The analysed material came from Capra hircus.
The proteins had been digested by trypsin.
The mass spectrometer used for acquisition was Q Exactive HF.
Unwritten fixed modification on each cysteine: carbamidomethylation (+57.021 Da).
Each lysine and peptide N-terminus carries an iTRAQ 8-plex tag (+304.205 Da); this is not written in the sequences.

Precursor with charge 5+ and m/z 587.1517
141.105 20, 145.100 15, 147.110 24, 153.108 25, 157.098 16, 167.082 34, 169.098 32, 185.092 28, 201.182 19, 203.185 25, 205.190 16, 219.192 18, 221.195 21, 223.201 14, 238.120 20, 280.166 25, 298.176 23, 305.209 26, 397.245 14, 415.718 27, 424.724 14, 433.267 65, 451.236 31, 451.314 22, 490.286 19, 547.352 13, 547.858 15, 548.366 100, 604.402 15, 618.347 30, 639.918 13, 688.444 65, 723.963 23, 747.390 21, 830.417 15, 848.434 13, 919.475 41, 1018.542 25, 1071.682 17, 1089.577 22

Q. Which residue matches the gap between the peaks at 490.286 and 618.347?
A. The spacing comes out at 128.061. That corresponds to glutamine (Q), residue mass 128.059.

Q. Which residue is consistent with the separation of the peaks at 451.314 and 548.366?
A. gap=97.052; residue=proline (P); residue mass=97.053

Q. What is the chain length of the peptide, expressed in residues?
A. Residues: 20.

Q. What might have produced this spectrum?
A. QGQETAVAPSLVAPALNKPK, probability 99%

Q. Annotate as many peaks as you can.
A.
548.366	y2
688.444	y7^2
433.267	b1
919.475	b6
167.082	internal PS-H2O
169.098	internal AP
618.347	b3
185.092	internal PS
305.209	tag ion
280.166	internal PSL-H2O
1018.542	b7
723.963	y8^2
298.176	internal PSL
451.314	y1
1089.577	b8
747.390	b4
490.286	b2
157.098	internal PS-CO
547.858	y4^2
604.402	y5^2
830.417	b5-H2O
397.245	internal PSLV
848.434	b5
639.918	y6^2

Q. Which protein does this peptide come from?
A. Microtubule-associated protein RP/EB family member 1 (MAPRE1, A0A452FST7), residues 131 to 150.